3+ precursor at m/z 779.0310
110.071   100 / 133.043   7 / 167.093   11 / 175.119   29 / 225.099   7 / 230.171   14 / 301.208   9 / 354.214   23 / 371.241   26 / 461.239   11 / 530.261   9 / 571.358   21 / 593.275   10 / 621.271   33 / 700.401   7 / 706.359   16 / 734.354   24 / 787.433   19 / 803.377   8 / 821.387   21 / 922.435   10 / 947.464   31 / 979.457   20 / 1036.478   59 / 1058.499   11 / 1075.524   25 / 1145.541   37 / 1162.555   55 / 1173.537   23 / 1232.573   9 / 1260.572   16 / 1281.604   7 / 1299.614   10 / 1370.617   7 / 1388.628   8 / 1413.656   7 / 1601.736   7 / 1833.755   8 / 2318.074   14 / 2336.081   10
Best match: (+229.16)-AC(+57.02)C(+57.02)ISTGGHSQC(+57.02)SESLPVR
Chance of being right: 99%
Modified residues: a TMT 6/10/11-plex tag on the N-terminus, carbamidomethylation on C2, carbamidomethylation on C3 and carbamidomethylation on C12; Molecular formula: C90[13C]4H156N29[15N]O33S3; Error: -0.3 ppm; Backbone bonds with an ion: 16 of 18; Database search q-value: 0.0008; Taxon: Homo sapiens; Observed mass: 2334.071 Da
Annotated peaks:
110.071  Imm-H
133.043  Imm-C(cam)
175.119  y1
225.099  int(HS)
230.171  intact tag
301.208  b1
354.214  y3-NH3
371.241  y3
461.239  b2
571.358  y5
593.275  a3
621.271  b3
700.401  y6
706.359  a4
734.354  b4
787.433  y7
803.377  b5-H2O
821.387  b5
922.435  b6
947.464  y8
979.457  b7
1036.478  b8
1058.499  y9-NH3
1075.524  y9
1145.541  a9
1162.555  y10
1173.537  b9
1232.573  a10
1260.572  b10
1281.604  y11-H2O
1299.614  y11
1370.617  b11-H2O
1388.628  b11
1413.656  y13
1601.736  y15
1833.755  b15-H2O

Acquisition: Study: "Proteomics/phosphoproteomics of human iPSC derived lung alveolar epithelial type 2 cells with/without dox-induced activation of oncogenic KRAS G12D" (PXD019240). Species: Homo sapiens. Peptides were generated by digestion with trypsin. The mass spectrometer was Q Exactive HF-X. Fragment peaks have been charge-reduced to 1+ wherever their charge could be determined.